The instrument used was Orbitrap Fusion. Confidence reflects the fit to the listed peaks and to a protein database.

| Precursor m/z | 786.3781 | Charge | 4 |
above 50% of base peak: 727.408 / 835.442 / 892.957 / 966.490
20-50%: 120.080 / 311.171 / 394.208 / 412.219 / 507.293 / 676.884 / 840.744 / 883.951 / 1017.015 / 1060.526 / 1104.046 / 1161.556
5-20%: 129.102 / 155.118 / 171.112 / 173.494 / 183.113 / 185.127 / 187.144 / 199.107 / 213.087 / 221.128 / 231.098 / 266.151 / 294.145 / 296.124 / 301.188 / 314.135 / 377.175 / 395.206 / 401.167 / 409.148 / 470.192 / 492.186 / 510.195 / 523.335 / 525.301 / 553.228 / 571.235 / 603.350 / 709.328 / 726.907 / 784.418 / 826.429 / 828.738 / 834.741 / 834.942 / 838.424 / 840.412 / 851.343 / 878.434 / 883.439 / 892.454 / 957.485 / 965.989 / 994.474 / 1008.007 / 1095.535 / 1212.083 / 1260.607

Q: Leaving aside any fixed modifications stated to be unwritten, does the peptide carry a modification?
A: Yes, namely phosphorylation on S1, carbamidomethylation on C18, a heavy SILAC label on R21, a heavy SILAC label on K23 and a heavy SILAC label on R27.

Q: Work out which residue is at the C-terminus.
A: Arginine, i.e. R.

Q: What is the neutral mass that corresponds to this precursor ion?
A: 3141.483 Da [(m/z − 1.00728) × 4].

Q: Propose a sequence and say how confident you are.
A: S(+79.97)LQTLPTDSSTFDTDTFC(+57.02)PPR(+10.01)PK(+8.01)PVAR(+10.01) (confidence 99%)

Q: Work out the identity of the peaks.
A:
ion	m/z
y_1+	185.13
y_9++	523.34
y_10++	603.35
y_11++	676.88
y_12++	727.41
y_14++	835.44
y_15++	892.96
y_16++	966.49
y_17++	1017.02
y_18++	1060.53
y_19++	1104.05
y_20++	1161.56
y_21++	1212.08
y_22++	1260.61
y_22+++	840.74
y_23+++	878.43
b_3+	409.15
b_4+	510.20
y_14-H2O++	826.43
y_15-H2O++	883.95
y_16-H2O++	957.49
y_17-H2O++	1008.01
y_19-NH3++	1095.54
b_2-H3PO4+	183.11
b_3-H3PO4+	311.17
b_4-H3PO4+	412.22
b_4-H2O+	492.19
b_5-H3PO4+	525.30
b_8-H3PO4+	838.42
VA internal	171.11
PT internal	199.11
PTD-H2O internal	296.12
PTD internal	314.14
PTDS internal	401.17
imm(F)	120.08